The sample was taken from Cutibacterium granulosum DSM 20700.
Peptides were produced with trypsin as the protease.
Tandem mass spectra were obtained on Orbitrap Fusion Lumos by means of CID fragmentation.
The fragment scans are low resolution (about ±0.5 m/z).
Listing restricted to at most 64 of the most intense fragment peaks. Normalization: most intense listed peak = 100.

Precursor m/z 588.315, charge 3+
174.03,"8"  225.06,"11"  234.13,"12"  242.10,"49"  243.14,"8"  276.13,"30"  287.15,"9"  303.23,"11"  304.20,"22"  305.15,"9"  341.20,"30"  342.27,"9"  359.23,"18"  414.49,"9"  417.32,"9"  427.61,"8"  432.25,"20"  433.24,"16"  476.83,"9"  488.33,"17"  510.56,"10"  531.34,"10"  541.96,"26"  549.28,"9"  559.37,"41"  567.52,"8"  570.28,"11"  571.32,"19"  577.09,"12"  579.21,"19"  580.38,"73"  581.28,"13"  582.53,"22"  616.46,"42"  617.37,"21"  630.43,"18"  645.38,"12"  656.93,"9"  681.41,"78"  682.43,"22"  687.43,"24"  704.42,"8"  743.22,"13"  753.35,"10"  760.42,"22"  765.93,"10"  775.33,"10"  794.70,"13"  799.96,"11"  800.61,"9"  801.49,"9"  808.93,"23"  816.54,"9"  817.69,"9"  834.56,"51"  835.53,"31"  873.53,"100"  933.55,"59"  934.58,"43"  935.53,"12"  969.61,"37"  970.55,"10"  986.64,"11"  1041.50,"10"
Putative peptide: VPTPTGSLTDLTFQASK [0.90]
Molecular formula: C78H127N19O27; Monoisotopic mass: 1761.9149 Da; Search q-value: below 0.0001; Observed mass: 1761.923 Da
Marked peaks: {"y6": 681.41, "y5": 580.38, "b10": 969.61, "y6^2": 341.20, "b11^2": 541.96, "b16^2": 808.93, "y6 13C": 682.43, "precursor-H2O^3": 582.53, "y5 13C": 581.28, "y2": 234.13, "b10 13C": 970.55, "b8": 753.35, "y3-H2O": 287.15}